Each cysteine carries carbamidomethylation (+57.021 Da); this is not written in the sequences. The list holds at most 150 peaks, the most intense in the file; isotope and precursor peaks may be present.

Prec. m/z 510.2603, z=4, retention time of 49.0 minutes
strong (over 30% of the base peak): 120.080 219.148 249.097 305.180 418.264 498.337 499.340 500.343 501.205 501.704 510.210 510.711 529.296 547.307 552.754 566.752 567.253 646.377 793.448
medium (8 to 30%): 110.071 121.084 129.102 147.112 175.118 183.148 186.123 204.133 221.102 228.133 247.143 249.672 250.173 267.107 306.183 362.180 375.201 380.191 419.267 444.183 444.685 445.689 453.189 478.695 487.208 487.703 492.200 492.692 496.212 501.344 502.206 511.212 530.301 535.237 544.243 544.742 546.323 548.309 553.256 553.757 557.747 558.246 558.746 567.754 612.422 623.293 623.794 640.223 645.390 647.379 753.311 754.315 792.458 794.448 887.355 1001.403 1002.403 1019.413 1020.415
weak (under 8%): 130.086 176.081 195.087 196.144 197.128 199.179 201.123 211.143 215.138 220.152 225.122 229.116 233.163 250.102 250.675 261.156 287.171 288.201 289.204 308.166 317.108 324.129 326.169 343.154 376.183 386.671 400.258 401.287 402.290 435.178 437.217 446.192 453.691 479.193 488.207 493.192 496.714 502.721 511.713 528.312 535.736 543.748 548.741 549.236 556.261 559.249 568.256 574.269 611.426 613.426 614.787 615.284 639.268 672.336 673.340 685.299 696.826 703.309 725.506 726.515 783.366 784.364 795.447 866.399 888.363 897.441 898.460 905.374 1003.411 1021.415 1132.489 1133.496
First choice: EHLGHESDNLLFVQITGK with an M+1 precursor
Confidence in the match: leaning
Lower-ranked matches: EHLGHESDNLLFVQ(deam)ITGK (doubtful)
Source protein: Anamorsin (CIAPIN1, Q6FI81)
Protein positions: 145-162
Neutral mass: 2037.012 Da (M+1 peak)
Identified fragments (top candidate): 147.11 is y1 +K | 204.13 is y2 +G | 305.18 is y3 +T | 418.26 is y4 +I | 546.32 is y5 +Q | 645.39 is y6 +V | 792.46 is y7 +F | 267.11 is b2 +EH | 380.19 is b3 +L | 437.22 is b4 +G | 574.27 is b5 +H | 703.31 is b6 +E | 905.37 is b8 +SD | 453.19 is b8++ | 1019.41 is b9 +N | 1132.49 is b10 +L | 566.75 is b10++ | 623.29 is b11++ +L | 696.83 is b12++ +F | 129.10 is y1-H2O | 130.09 is y1-NH3 | 186.12 is y2-H2O | 287.17 is y3-H2O | 201.12 is y4-NH3++ | 528.31 is y5-H2O | 529.30 is y5-NH3 | 249.10 is b2-H2O | 362.18 is b3-H2O | 556.26 is b5-H2O | 685.30 is b6-H2O | 343.15 is b6-H2O++ | 386.67 is b7-H2O++ | 887.36 is b8-H2O | 444.18 is b8-H2O++ | 1001.40 is b9-H2O | 501.21 is b9-H2O++ | 557.75 is b10-H2O++ | 195.09 is GH internal | 197.13 is IT-H2O internal | 215.14 is IT internal | 219.15 is FV-CO internal | 228.13 is NL internal | 233.16 is LF-CO internal | 247.14 is FV internal | 261.16 is LF internal | 317.11 is SDN internal | 324.13 is GHE internal | 375.20 is FVQ internal | 110.07 is H immonium | 120.08 is F immonium | 121.08 is F immonium 13C | 220.15 is FV-CO internal 13C | 250.10 is b2-H2O 13C | 306.18 is y3 13C | 419.27 is y4 13C | 444.69 is b8-H2O++ 13C | 453.69 is b8++ 13C | 501.70 is b9-H2O++ 13C | 502.21 is b9-H2O++ 13C2 | 530.30 is y5-NH3 13C | 558.25 is b10-H2O++ 13C | 558.75 is b10-H2O++ 13C2 | 559.25 is b10-H2O++ 13C3 | 567.25 is b10++ 13C | 567.75 is b10++ 13C2 | 568.26 is b10++ 13C3 | 623.79 is b11++ 13C | 888.36 is b8-H2O 13C | 1002.40 is b9-H2O 13C | 1003.41 is b9-H2O 13C2 | 1020.42 is b9 13C | 1021.42 is b9 13C2 | 1133.50 is b10 13C

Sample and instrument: Origin (species): Homo sapiens. The digest was prepared with trypsin. Fragmentation type: HCD.